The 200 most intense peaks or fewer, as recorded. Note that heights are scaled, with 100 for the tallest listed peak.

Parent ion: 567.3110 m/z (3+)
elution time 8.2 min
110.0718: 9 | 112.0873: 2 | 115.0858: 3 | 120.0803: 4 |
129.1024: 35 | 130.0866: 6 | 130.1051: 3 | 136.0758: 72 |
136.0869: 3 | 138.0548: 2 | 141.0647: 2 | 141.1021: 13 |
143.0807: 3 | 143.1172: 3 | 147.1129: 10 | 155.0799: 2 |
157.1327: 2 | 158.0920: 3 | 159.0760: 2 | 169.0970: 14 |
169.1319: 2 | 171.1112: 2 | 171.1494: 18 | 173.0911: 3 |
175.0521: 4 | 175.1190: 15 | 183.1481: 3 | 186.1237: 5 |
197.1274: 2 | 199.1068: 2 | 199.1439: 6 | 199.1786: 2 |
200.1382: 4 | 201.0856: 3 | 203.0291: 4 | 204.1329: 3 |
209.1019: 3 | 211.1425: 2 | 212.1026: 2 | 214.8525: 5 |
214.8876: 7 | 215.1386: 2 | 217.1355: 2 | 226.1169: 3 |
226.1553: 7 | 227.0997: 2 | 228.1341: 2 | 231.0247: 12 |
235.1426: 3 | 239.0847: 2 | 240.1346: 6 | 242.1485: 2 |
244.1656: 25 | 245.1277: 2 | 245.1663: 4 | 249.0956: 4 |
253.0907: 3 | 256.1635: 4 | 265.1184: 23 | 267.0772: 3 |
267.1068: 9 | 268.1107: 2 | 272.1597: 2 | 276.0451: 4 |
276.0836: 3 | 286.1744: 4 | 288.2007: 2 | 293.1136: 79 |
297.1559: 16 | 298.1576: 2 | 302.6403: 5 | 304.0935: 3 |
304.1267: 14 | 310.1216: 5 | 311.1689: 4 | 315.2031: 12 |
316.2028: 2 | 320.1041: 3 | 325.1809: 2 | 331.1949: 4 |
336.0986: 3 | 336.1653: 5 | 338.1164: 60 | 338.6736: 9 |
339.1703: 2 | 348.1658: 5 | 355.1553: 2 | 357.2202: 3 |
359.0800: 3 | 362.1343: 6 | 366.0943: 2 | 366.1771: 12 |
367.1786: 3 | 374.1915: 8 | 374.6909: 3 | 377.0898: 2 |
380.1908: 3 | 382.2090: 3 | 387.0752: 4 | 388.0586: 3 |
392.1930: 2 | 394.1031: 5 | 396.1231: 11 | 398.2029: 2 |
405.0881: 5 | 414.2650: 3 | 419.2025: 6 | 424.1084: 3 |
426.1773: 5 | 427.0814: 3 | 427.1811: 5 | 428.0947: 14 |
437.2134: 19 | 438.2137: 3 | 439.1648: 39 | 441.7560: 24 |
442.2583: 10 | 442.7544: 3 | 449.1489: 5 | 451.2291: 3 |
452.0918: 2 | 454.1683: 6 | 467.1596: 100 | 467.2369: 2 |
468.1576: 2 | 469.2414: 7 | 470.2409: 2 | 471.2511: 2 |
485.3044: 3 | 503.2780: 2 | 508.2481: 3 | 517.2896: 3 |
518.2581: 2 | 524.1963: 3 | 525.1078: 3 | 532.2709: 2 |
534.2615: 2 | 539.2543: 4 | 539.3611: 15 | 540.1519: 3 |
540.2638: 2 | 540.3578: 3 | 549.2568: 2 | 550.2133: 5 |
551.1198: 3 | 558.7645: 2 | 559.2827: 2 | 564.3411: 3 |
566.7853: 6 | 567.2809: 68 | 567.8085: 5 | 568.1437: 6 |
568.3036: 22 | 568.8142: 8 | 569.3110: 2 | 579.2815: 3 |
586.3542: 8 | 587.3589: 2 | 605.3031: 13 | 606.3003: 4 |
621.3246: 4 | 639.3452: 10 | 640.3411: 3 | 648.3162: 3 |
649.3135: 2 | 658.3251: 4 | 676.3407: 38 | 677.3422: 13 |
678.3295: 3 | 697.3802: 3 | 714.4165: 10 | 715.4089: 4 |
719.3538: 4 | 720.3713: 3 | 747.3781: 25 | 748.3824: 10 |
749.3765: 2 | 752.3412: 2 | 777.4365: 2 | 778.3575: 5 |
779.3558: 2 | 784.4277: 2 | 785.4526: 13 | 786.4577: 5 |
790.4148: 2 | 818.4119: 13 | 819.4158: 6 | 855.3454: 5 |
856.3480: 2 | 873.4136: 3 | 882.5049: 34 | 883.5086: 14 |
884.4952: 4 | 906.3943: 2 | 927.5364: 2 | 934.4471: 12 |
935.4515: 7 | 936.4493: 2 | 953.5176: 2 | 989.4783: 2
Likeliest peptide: EHVAPAAAAPAQTAVAPK (confident)
Molecular formula: C75H122N22O23 | Precursor mass error: +3.4 ppm | Matched intensity: 33% | Bonds covered: 15 of 17 | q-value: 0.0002 | Protein match: Ribosomal protein L19 (LOC100821238, I1H5P2) | Location: 187-204 | Precursor neutral mass: 1698.911 Da | Stretches of unproven order: E1-H2, A14-V15
Peak annotations:
imm H: 110.0718
y1-H2O+: 129.1024
y1-NH3+: 130.0866
y1-H2O+ isotope: 130.1051
y1+: 147.1129
y2-H2O+: 226.1553
int. APA: 240.1346
int. AVA: 242.1485
y2+: 244.1656
y2+ isotope: 245.1663
b2-H2O+: 249.0956
b2+: 267.1068
b2+ isotope: 268.1107
int. TAV: 272.1597
int. PAQ: 297.1559
int. PAQ isotope: 298.1576
int. APAA: 311.1689
y3+: 315.2031
b7++: 338.6736
b3-H2O+: 348.1658
b3+: 366.1771
b3+ isotope: 367.1786
b8++: 374.1915
b8++ isotope: 374.6909
int. PAAAA: 382.2090
int. PAQT: 398.2029
b4-H2O+: 419.2025
b4+: 437.2134
b4+ isotope: 438.2137
y9++: 441.7560
y9++ isotope: 442.2583
int. PAQTA: 469.2414
int. PAQTA isotope: 470.2409
y5+: 485.3044
b5+: 534.2615
y6+: 586.3542
y6+ isotope: 587.3589
b6+: 605.3031
b7-H2O+: 658.3251
b7+: 676.3407
b7+ isotope: 677.3422
y7-NH3+: 697.3802
y7+: 714.4165
b16-NH3++: 720.3713
b8+: 747.3781
b8+ isotope: 748.3824
y8+: 785.4526
y8+ isotope: 786.4577
a9+: 790.4148
b9+: 818.4119
b9+ isotope: 819.4158
y9+: 882.5049
y9+ isotope: 883.5086

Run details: The sample material stems from Brachypodium distachyon. Sample details: material: leaf; health: healthy; extract: co-immunoprecipitation eluate, in-gel trypsin digest. Protease for the digest: trypsin. Fragmentation was carried out by HCD, with Q Exactive HF as the instrument.